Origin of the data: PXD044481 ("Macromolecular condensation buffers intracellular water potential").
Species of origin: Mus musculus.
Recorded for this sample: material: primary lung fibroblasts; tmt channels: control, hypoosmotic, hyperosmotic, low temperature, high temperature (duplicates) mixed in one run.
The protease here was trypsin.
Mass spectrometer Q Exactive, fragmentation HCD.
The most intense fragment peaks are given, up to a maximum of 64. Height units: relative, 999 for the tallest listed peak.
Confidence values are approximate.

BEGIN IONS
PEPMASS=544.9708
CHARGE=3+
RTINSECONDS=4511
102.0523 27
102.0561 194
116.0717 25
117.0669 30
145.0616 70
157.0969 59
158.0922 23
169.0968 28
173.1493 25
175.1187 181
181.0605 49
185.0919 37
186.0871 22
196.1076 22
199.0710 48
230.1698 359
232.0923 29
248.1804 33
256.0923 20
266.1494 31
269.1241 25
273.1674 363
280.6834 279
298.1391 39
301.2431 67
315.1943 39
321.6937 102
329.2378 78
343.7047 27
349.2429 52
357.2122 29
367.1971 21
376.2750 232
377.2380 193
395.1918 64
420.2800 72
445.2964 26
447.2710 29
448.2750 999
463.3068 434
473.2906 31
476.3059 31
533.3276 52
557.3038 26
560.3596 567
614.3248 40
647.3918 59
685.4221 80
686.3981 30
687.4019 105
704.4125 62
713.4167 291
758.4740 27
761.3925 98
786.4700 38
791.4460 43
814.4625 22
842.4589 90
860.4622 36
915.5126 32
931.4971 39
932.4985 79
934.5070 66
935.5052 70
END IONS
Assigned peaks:
376.2750	y_1 +K(tmt)
463.3068	y_2 +S
560.3596	y_3 +P
280.6834	y_3(2+)
647.3918	y_4 +S
704.4125	y_5 +G
791.4460	y_6 +S
377.2380	b_1 +(tmt)-F
448.2750	b_2 +A
713.4167	b_5 +PPA
842.4589	b_6 +E
445.2964	y_2-18
315.1943	y_4-18(2+)
686.3981	y_5-18
343.7047	y_5-18(2+)
349.2429	a_1
420.2800	a_2
685.4221	a_5
814.4625	a_6
117.0669	int(SG-28)
145.0616	int(SG)
157.0969	int(SP-28)
169.0968	int(AP)
185.0919	int(SP)
232.0923	int(SGS)
266.1494	int(APP)
298.1391	int(PAE)
395.1918	int(PPAE)
102.0561	imm E
230.1698	cleaved tag
Suggested sequence: (tmt)-FAPPAESGSPSK(tmt)
P(correct): 0.99
Modifications: a TMT 6/10/11-plex tag on the N-terminus and a TMT 6/10/11-plex tag on K12
Elemental formula: C68[13C]8H119N15[15N]2O22
Theoretical neutral mass: 1631.8925 Da
Backbone bonds with an ion: 9 of 11
Protein: Ras association (RalGDS/AF-6) and pleckstrin homology domains 1 (Raph1, F2Z3U3)
Order taken from the database: P3-A5
Apparently also in the isolation window: (tmt)-VFGPGVER [z=2] - y_1 175.1187, b_2 476.3059, b_3 533.3276, y_5 557.3038, y_6 614.3248, b_5 687.4019, y_7 761.3925, b_6 786.4700, b_7 915.5126